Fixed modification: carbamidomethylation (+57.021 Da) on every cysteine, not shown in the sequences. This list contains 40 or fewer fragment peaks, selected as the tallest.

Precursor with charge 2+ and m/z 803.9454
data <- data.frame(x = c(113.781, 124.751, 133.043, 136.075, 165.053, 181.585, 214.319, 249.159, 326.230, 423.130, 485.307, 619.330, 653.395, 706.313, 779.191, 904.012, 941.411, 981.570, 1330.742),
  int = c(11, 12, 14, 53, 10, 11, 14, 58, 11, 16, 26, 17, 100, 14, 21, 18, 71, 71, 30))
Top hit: YISYVTNIPAPQIK
Confidence: highly likely, 90%
Calculated mass: 1605.8766 Da | Mass error: -0.2 ppm | Backbone bonds with an ion: 4 of 13 | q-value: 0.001 | Taxon: Paramecium tetraurelia | Measured neutral mass: 1605.876 Da
Fragment ions:
m/z 136.075: imm Y
m/z 249.159: a2
m/z 485.307: y4
m/z 653.395: y6
m/z 981.570: y9
m/z 1330.742: y12

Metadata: The sample originates from Paramecium tetraurelia. Proteins were digested with trypsin. Instrument = timsTOF Pro 2.